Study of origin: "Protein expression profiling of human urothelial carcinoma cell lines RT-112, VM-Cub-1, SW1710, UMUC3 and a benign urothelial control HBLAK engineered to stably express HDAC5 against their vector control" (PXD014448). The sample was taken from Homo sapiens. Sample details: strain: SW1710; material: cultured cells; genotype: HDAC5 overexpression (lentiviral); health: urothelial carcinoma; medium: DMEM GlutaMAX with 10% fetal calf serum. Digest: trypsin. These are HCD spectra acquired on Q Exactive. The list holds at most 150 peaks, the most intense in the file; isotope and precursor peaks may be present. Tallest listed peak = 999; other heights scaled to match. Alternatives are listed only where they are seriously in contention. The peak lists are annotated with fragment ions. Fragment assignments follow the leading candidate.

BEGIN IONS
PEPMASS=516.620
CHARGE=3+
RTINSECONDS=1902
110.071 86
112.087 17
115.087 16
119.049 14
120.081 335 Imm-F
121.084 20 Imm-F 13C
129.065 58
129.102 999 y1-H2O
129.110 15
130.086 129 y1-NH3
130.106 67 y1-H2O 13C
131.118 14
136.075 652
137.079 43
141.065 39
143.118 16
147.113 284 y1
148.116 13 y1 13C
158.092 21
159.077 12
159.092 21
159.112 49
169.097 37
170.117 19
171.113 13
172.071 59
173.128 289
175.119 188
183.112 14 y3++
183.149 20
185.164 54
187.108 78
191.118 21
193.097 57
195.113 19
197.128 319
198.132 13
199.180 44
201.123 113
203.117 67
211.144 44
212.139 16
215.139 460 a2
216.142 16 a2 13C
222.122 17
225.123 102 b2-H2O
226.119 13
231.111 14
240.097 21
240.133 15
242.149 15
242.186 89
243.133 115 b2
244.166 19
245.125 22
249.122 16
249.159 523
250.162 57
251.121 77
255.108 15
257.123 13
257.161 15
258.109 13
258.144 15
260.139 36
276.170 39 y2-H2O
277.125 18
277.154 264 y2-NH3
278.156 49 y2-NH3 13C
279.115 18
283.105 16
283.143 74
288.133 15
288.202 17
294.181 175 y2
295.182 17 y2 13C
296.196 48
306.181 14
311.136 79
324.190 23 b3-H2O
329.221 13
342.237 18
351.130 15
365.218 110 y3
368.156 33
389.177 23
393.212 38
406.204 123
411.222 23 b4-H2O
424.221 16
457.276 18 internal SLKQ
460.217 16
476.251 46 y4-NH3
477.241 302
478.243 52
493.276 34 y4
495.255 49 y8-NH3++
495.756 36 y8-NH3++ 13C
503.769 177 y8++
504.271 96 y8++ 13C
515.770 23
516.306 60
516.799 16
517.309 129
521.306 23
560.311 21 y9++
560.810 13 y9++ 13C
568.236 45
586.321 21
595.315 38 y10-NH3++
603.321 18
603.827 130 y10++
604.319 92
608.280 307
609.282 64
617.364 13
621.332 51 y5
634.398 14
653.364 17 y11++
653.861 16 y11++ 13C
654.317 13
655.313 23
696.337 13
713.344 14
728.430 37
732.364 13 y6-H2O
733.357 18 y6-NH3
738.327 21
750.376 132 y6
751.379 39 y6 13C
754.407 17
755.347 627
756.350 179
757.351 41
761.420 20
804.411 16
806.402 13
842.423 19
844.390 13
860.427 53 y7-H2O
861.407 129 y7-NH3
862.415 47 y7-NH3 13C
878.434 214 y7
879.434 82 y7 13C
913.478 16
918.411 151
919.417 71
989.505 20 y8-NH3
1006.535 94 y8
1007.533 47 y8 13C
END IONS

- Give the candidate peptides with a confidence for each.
  * ELVSLKQEQQAFK - 0.99
Probable co-eluting peptide: IYFMAGSSR, charge 2, m/z 516.25; its peaks: 175.119 [y1] | 406.204 [y4] | 424.221 [b3] | 477.241 [y5] | 608.280 [y6] | 755.347 [y7] | 918.411 [y8]